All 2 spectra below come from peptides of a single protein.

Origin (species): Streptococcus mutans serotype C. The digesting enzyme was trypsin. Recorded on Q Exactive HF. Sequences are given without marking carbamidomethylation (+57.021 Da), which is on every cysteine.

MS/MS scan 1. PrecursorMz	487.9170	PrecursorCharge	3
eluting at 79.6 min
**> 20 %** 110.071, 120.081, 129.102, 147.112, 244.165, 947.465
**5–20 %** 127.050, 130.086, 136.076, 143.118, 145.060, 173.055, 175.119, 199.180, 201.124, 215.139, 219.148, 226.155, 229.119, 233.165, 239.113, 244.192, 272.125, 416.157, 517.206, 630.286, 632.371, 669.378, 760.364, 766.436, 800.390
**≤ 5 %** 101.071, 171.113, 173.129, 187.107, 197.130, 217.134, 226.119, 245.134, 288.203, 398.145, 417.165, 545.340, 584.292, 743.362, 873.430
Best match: GDVFGILTHYDPK
Confidence: near certain, 99%
Assignments:
mz,ion
110.071,imm(H)
120.081,imm(F)
129.102,y1-H2O
130.086,y1-NH3
136.076,imm(Y)
143.118,int(GI-CO)
145.060,a2
147.112,y1
171.113,int(GI)
173.055,b2
197.130,int(LT-H2O)
215.139,int(LT)
226.155,y2-H2O
239.113,int(TH)
244.165,y2
272.125,b3
416.157,int(HYD)
517.206,int(THYD)
760.364,y6
873.430,y7

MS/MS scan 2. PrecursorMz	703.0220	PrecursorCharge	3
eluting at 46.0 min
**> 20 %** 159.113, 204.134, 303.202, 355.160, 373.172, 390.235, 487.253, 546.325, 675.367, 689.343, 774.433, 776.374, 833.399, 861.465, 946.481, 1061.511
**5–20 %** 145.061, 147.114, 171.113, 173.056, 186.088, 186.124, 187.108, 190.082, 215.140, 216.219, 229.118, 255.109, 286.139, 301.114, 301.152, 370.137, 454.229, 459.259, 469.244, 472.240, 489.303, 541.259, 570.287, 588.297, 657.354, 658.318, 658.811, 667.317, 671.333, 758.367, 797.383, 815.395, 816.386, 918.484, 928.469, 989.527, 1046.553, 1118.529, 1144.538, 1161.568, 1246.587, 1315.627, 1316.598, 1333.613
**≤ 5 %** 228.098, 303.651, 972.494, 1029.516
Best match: KGDSVTTSGLDGQSVEGVSVGK
Confidence: near certain, 99%
Assignments:
mz,ion
145.061,int(SG)
147.114,y1
171.113,int(GL)
173.056,int(GD)
186.088,int(GQ)
186.124,b2
187.108,y2-NH3
204.134,y2
229.118,int(LD)
286.139,b6-NH3 2+
301.114,int(DGQ)
301.152,b3
303.202,y3
373.172,int(SGLD)
390.235,y4
459.259,a5
469.244,b5-H2O
487.253,b5
489.303,y5
546.325,y6
570.287,b6-H2O
588.297,b6
657.354,y7-H2O
658.318,b14-H2O 2+
658.811,b14-NH3 2+
667.317,b14 2+
671.333,b7-H2O
675.367,y7
689.343,b7
758.367,b8-H2O
774.433,y8
776.374,b8
815.395,b9-H2O
816.386,b9-NH3
833.399,b9
861.465,y9
918.484,a10
928.469,b10-H2O
946.481,b10
972.494,y10-NH3
989.527,y10
1029.516,y11-NH3
1046.553,y11
1061.511,b11
1118.529,b12
1144.538,y12-NH3
1161.568,y12
1246.587,b13
1315.627,b14-H2O
1316.598,b14-NH3
1333.613,b14

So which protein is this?
Cell shape-determining protein MreC (mreC, A0AAX1K1D3).

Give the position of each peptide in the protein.
GDVFGILTHYDPK (188-200), KGDSVTTSGLDGQSVEGVSVGK (217-238).

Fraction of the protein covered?
13% of the sequence (35 out of 272 residues).